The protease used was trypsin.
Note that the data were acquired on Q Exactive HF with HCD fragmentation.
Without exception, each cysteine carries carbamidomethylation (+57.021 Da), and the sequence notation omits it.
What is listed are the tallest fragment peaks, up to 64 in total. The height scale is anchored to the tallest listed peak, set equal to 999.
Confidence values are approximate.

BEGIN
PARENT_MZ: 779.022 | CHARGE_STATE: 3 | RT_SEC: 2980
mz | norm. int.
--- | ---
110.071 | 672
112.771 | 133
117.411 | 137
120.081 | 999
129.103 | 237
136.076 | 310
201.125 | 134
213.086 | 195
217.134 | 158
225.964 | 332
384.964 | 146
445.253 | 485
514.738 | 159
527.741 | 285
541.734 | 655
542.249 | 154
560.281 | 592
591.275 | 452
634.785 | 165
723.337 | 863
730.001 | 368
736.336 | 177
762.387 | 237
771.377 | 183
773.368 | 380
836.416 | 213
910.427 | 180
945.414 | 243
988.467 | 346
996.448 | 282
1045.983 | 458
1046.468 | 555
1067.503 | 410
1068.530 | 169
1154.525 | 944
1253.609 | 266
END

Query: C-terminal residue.
Arginine, i.e. R.

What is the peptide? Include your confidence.
#1 FPDGVEWNHVSACIYN(deam)GGGVR (near certain, 99%)

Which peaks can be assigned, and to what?
445.253 is y(5), 560.281 is y(6), 723.337 is y(7), 836.416 is y(8), 996.448 is y(9), 1067.503 is y(10), 1154.525 is y(11), 1253.609 is y(12), 910.427 is y(16)^2, 988.467 is y(18)^2, 1045.983 is y(19)^2, 730.001 is y(20)^3, 945.414 is b(8), 541.734 is b(9)^2, 591.275 is b(10)^2, 634.785 is b(11)^2, 217.134 is a(2), 213.086 is int. PD, 110.071 is Imm-H, 120.081 is Imm-F, 136.076 is Imm-Y